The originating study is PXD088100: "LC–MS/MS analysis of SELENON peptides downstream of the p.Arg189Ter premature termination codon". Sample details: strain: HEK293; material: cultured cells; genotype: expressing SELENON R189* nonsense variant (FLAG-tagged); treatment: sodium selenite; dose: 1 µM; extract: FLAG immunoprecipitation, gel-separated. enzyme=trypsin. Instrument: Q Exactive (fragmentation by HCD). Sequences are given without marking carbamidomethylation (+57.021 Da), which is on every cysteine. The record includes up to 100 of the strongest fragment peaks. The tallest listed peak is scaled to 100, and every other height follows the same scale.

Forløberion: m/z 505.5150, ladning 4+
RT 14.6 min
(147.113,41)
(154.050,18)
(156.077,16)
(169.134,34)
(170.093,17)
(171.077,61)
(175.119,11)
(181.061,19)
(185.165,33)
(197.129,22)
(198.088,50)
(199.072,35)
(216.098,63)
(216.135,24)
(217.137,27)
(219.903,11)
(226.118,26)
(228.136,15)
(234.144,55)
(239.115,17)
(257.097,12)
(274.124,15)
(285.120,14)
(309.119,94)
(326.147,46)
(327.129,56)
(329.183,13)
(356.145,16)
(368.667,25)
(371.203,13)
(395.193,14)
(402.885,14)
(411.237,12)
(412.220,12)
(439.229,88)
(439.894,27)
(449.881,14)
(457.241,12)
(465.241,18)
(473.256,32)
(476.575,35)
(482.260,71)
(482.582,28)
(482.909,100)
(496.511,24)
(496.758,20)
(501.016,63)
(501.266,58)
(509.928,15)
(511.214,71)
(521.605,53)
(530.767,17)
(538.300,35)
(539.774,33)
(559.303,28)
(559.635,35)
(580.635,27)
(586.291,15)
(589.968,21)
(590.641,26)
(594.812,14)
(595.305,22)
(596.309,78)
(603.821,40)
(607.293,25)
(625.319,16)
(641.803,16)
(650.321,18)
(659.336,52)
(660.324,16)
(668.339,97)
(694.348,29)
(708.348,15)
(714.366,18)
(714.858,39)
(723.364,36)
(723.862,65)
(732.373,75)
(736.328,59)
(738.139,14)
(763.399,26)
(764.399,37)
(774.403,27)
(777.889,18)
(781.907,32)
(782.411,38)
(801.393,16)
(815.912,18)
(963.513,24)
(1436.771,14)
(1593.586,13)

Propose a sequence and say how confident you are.
- QSQLVQEKDHLRGEHSK	0.99

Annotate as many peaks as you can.
147.113: y1 | 234.144: y2 | 371.203: y3 | 963.513: y8 | 482.260: y8++ | 539.774: y9++ | 603.821: y10++ | 402.885: y10+++ | 668.339: y11++ | 732.373: y12++ | 781.907: y13++ | 521.605: y13+++ | 559.303: y14+++ | 216.098: b2 | 457.241: b4 | 216.135: y2-H2O | 473.256: y8-H2O++ | 530.767: y9-H2O++ | 594.812: y10-H2O++ | 595.305: y10-NH3++ | 659.336: y11-H2O++ | 723.862: y12-NH3++ | 198.088: b2-H2O | 199.072: b2-NH3 | 326.147: b3-H2O | 327.129: b3-NH3 | 439.229: b4-H2O | 538.300: b5-H2O | 815.912: b14-H2O++ | 501.016: prec-H2O++++ | 228.136: int. VQ | 329.183: int. SQL | 501.266: prec-H2O++++ isotope | 559.635: y14+++ isotope | 782.411: y13++ isotope

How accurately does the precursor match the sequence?
The expected m/z is 505.5146, making the error +0.8 ppm.

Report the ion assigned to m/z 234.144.
The ion y2 gives the peak at m/z 234.144; it corresponds to the last 2 residues (SK), charge 1+.